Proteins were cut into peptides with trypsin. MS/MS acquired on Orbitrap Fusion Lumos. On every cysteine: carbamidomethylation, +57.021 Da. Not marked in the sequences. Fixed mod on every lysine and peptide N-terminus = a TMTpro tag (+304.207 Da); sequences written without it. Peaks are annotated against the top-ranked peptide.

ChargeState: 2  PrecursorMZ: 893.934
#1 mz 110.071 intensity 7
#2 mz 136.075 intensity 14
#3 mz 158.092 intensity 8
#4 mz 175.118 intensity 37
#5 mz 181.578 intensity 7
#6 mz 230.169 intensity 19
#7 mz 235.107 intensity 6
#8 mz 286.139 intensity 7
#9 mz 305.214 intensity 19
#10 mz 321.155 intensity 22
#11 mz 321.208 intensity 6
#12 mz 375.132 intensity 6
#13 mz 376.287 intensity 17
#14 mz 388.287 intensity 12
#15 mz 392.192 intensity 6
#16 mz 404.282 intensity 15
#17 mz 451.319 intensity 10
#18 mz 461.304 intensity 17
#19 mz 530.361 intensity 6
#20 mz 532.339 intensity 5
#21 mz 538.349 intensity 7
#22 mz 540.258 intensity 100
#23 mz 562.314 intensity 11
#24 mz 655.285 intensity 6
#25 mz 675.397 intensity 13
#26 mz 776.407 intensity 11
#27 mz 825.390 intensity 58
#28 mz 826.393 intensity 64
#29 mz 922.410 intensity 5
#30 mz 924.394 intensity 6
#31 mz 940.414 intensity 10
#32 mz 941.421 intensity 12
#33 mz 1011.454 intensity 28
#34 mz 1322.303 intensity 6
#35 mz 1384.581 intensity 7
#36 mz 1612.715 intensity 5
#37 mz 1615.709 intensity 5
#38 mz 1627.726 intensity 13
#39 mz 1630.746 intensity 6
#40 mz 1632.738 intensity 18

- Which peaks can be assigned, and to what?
  175.118 → y1 +R
540.258 → y4 +MAY
655.285 → y5 +D
825.390 → y7 +GI
940.414 → y8 +D
1011.454 → y9 +A
404.282 → b1 +V
461.304 → b2 +G
532.339 → b3 +A
776.407 → b5 +ED
158.092 → y1-NH3
321.155 → y2-NH3
392.192 → y3-NH3
922.410 → y8-H2O
376.287 → a1
235.107 → int(AY)
286.139 → int(DGI)
136.075 → Imm-Y
305.214 → intact tag
941.421 → y8 isotope

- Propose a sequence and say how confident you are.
  VGAEDADGIDMAYR
How sure: 0.99

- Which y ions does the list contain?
  y1, y4, y5, y7, y8 and y9.